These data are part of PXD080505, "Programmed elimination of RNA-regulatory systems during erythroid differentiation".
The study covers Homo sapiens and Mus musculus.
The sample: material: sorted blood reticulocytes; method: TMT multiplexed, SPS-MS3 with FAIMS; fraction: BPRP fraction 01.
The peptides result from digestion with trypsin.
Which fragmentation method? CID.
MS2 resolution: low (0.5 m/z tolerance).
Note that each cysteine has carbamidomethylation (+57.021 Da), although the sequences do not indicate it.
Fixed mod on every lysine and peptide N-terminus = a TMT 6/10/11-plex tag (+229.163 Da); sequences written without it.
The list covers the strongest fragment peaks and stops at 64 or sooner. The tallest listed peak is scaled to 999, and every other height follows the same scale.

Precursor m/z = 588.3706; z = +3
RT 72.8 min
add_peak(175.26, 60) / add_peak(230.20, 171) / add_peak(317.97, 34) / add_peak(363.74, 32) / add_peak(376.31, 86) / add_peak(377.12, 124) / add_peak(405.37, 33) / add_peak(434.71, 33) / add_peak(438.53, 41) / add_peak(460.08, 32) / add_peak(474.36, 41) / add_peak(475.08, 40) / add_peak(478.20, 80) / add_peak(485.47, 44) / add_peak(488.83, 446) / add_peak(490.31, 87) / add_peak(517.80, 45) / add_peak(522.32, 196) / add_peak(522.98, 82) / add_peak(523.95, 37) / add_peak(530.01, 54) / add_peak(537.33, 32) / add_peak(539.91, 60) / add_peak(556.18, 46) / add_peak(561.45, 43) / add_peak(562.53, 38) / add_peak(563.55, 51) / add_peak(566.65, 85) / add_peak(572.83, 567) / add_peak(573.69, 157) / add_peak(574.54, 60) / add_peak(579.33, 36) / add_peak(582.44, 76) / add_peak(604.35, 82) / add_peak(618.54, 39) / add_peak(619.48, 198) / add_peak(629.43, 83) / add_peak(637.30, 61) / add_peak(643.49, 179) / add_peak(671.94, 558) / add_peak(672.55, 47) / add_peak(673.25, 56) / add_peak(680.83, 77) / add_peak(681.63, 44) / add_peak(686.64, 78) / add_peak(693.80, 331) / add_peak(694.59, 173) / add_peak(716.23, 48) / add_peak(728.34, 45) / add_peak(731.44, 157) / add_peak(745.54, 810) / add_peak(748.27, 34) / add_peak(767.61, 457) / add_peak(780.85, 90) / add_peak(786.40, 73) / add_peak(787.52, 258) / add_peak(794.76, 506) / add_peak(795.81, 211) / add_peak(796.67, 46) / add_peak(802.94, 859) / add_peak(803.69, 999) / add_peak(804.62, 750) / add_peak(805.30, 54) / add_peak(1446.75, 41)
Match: FLEKPVLGFVR
Assignment confidence: very strong
Modifications: only the fixed ones
Chemical formula: C80[13C]8H141N17[15N]2O18
Theoretical neutral mass: 1762.0911 Da
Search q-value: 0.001
Precursor neutral mass: 1762.090 Da
Termini: one end was not made by the enzyme
Order not fixed by the main ion series: V6-L7
Assigned peaks: 175.26 -> y1 | 377.12 -> b1 | 478.20 -> y4 | 488.83 -> b4++ | 490.31 -> b2 | 537.33 -> b5++ | 572.83 -> y8++ | 582.44 -> prec-H2O+++ | 619.48 -> b3 | 637.30 -> y9++ | 643.49 -> b7++ | 671.94 -> b8++ | 693.80 -> y10++ | 745.54 -> b9++ | 787.52 -> y7 | 794.76 -> b10++